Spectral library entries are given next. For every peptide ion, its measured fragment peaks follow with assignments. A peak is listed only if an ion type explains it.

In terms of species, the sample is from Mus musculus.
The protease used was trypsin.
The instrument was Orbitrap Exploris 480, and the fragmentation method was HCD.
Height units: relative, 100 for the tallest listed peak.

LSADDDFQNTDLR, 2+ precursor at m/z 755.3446
173.129	55	a2
175.120	44	y1
183.113	61	b2-H2O
201.123	30	b2
288.204	100	y2
389.133	27	internal-SADD
618.323	72	y5
729.357	32	y6-NH3
746.383	61	y6
893.455	98	y7
1008.482	70	y8
1123.512	86	y9
1238.526	74	y10
1309.557	50	y11
1396.595	77	y12
Probability: 99%

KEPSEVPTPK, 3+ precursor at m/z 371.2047
129.102	27	y1-H2O
130.086	6	y1-NH3
147.112	15	y1
221.637	24	y4++
226.154	13	y2-H2O
240.135	8	b2-H2O
244.165	100	y2
258.146	11	b2
277.134	5	b5-H2O++
296.124	10	internal-EPS-H2O
314.134	23	internal-EPS
345.218	12	y3
355.196	32	b3
413.203	4	internal-PSEV
442.271	37	y4
541.345	4	y5
553.258	12	b5-H2O
571.271	73	b5
670.340	3	b6
Probability: 99%

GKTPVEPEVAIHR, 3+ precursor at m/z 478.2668
169.097	16	b2-NH3
169.134	36	internal-PV-CO
175.119	30	y1
186.123	58	b2
197.129	27	internal-PV
199.108	18	internal-TP
227.103	28	internal-EP
287.174	15	b3
312.178	16	y2
326.173	25	internal-PVE
411.237	31	y7++
425.262	32	y3
427.216	12	internal-TPVE
496.298	68	y4
594.324	25	b6-H2O
595.372	58	y5
724.402	31	y6
821.466	100	y7
838.433	11	b8
950.504	25	y8
Probability: 99%